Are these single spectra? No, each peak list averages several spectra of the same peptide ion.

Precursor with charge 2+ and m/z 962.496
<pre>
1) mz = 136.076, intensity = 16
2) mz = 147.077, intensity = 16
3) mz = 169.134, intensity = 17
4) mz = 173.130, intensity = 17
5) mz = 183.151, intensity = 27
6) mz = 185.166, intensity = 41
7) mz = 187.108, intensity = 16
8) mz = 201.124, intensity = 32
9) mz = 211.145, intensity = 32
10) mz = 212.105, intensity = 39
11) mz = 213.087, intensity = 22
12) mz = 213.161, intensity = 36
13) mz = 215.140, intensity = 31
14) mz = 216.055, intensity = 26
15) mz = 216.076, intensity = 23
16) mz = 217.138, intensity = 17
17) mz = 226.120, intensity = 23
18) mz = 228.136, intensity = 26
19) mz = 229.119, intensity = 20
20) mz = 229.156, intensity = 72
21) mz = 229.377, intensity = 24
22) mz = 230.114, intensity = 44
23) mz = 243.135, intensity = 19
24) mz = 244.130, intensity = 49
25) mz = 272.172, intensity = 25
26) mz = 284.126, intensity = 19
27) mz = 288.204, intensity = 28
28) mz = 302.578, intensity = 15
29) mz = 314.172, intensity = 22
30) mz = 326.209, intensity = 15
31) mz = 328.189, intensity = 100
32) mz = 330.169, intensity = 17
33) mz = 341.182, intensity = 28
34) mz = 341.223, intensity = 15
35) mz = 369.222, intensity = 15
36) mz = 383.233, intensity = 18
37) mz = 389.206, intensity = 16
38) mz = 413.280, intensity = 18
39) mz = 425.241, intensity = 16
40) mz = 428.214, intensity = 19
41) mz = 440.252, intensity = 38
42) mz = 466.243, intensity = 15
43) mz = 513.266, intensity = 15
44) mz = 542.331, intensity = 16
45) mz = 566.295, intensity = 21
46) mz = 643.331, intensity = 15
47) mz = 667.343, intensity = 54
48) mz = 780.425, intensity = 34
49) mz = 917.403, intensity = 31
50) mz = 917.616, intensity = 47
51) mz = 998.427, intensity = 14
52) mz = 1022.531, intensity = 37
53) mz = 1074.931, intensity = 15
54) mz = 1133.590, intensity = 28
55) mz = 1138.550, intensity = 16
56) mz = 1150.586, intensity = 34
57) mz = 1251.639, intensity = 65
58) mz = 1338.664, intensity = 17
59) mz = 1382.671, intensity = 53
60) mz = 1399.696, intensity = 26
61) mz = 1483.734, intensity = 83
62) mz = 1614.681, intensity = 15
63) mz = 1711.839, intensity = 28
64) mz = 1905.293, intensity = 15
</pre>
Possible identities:
* LVDITMTQNQITYDRL [0.99]
Modified residues: none | Intensity explained: 36% | Bonds covered: 11 of 15 | Source protein: Arginine--tRNA ligase (argS, P11875) | Residues: 231-246 | Order taken from the database: L1-V2, N9-Q10, Y13-D14, R15-L16
Fragment ions: [(136.076, "Imm-Y"), (185.166, "a2"), (213.161, "b2"), (288.204, "y2"), (328.189, "b3"), (330.169, "int DIT"), (566.295, "y4"), (667.343, "y5"), (780.425, "y6"), (1022.531, "y8"), (1150.586, "y9"), (1251.639, "y10"), (1382.671, "y11"), (1483.734, "y12"), (1711.839, "y14")]

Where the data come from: In terms of species, the sample is from Escherichia coli. The method of fragmentation was HCD.